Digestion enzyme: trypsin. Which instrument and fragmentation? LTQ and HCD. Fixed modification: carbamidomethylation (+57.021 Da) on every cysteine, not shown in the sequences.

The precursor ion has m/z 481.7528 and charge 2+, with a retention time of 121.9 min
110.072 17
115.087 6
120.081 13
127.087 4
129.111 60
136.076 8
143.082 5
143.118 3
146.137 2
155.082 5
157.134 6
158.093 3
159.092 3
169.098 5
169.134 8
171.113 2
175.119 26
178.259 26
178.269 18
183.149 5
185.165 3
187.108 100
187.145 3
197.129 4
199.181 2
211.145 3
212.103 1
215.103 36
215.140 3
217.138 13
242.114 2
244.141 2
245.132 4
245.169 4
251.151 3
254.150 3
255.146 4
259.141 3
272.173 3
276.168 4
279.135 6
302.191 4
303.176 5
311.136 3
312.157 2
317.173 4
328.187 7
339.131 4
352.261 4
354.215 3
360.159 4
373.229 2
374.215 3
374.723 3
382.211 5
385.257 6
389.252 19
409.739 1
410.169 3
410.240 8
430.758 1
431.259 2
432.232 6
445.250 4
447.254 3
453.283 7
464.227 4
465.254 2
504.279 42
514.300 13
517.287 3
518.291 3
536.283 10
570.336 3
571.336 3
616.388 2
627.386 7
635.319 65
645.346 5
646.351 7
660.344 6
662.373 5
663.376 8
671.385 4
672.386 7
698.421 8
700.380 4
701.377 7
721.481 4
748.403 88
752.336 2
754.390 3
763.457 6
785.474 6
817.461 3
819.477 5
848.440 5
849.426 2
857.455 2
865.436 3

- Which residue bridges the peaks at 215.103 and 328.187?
  The difference is 113.084, which corresponds to leucine or isoleucine (L/I), residue mass 113.084.

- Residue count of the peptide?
  Residues: 8.

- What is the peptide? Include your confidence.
  - DVLMDLTR (0.99)

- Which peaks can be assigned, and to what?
  187.108 = a2; 748.403 = y6; 635.319 = y5; 504.279 = y4; 215.103 = b2; 175.119 = y1; 389.252 = y3; 217.138 = internal LM-CO; 328.187 = b3; 360.159 = internal LMD; 245.132 = internal LM; 197.129 = internal LT-H2O; 276.168 = y2; 215.140 = internal LT; 259.141 = y2-NH3; 158.093 = y1-NH3; 187.145 = internal LT-CO